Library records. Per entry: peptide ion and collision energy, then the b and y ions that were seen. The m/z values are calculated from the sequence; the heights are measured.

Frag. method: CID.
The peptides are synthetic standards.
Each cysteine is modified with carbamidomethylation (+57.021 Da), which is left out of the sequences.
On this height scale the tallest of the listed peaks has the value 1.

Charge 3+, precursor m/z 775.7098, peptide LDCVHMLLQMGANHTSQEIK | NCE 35
    229.118[0.06] b2
    259.153[0.02] y4(2+)
    260.197[0.63] y2
    313.142[0.02] b5(2+)
    353.193[0.04] y6(2+)
    378.662[0.03] b6(2+)
    389.149[0.61] b3
    389.239[0.61] y3
    421.722[0.25] y7(2+)
    435.204[0.10] b7(2+)
    478.743[0.12] y8(2+)
    488.217[0.18] b4
    514.262[0.10] y9(2+)
    517.298[0.11] y4
    542.773[0.20] y10(2+)
    555.775[0.30] b9(2+)
    604.330[0.44] y5
    608.293[0.61] y11(2+)
    621.296[0.12] b10(2+)
    625.276[0.65] b5
    649.806[0.14] b11(2+)
    685.325[0.14] b12(2+)
    705.378[1.00] y6
    742.346[0.27] b13(2+)
    756.317[0.75] b6
    810.876[0.15] b14(2+)
    842.437[0.94] y7
    861.400[0.10] b15(2+)
    869.401[0.64] b7
    904.916[0.13] b16(2+)
    956.480[0.45] y8
    968.945[0.33] b17(2+)
    968.990[0.33] y17(2+)
    982.485[0.44] b8
    1027.517[0.25] y9
    1049.005[0.12] y18(2+)
    1084.538[0.56] y10
    1090.008[0.10] b19(2+)
    1110.543[0.36] b9
    1215.579[0.32] y11
    1241.584[0.15] b10
    1298.605[0.07] b11
    1343.637[0.04] y12
    1369.642[0.05] b12
    1483.685[0.07] b13
    1569.805[0.02] y14
    1620.744[0.02] b14
    1837.905[0.01] y16

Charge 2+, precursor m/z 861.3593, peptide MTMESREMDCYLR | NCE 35
    288.203[0.01] y2
    364.136[0.01] b3
    368.659[0.01] b6(2+)
    429.186[0.01] y6(2+)
    433.181[0.01] b7(2+)
    451.266[0.03] y3
    493.179[0.01] b4
    498.701[0.01] b8(2+)
    556.214[0.01] b9(2+)
    571.758[0.01] y8(2+)
    580.211[0.01] b5
    611.297[1.00] y4
    615.274[0.19] y9(2+)
    636.230[0.01] b10(2+)
    679.795[0.01] y10(2+)
    726.324[0.05] y5
    736.312[0.05] b6
    745.315[0.04] y11(2+)
    774.304[0.01] b12(2+)
    795.839[0.01] y12(2+)
    857.364[0.01] y6
    865.354[0.01] b7
    986.407[0.09] y7
    996.395[0.02] b8
    1111.422[0.76] b9
    1229.540[0.01] y9
    1271.452[0.01] b10
    1434.516[0.02] b11
    1547.600[0.04] b12

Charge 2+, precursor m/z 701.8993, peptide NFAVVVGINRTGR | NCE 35
    232.140[0.02] y2
    262.119[0.39] b2
    333.156[1.00] b3
    333.188[1.00] y3
    358.712[0.01] y6(2+)
    387.222[0.15] y7(2+)
    432.224[0.41] b4
    436.757[0.08] y8(2+)
    486.291[0.20] y9(2+)
    489.289[0.05] y4
    531.293[0.25] b5
    535.809[0.15] b10(2+)
    535.825[0.15] y10(2+)
    571.344[0.21] y11(2+)
    586.333[0.19] b11(2+)
    603.332[0.09] y5
    630.361[0.07] b6
    644.878[0.14] y12(2+)
    687.382[0.03] b7
    716.416[0.17] y6
    773.438[0.39] y7
    800.466[0.02] b8
    872.506[0.29] y8
    914.509[0.04] b9
    971.574[0.27] y9
    1070.611[0.20] b10
    1070.643[0.20] y10
    1141.680[0.06] y11
    1171.658[0.04] b11
    1228.680[0.17] b12

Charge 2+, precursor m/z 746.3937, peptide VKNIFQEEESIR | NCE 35
    228.171[0.07] b2
    288.203[0.02] y2
    342.214[0.10] b3
    375.235[0.13] y3
    445.714[0.01] y7(2+)
    455.298[0.12] b4
    504.278[0.15] y4
    519.249[0.01] y8(2+)
    559.280[0.01] b9(2+)
    575.791[0.01] y9(2+)
    602.366[0.10] b5
    632.812[0.02] y10(2+)
    633.320[0.22] y5
    659.338[0.01] b11(2+)
    696.859[0.29] y11(2+)
    730.425[0.10] b6
    762.363[0.25] y6
    859.467[0.07] b7
    890.421[0.38] y7
    988.510[0.07] b8
    1037.490[1.00] y8
    1117.552[0.07] b9
    1150.574[0.29] y9
    1204.584[0.02] b10
    1264.617[0.71] y10
    1317.668[0.05] b11
    1392.712[0.01] y11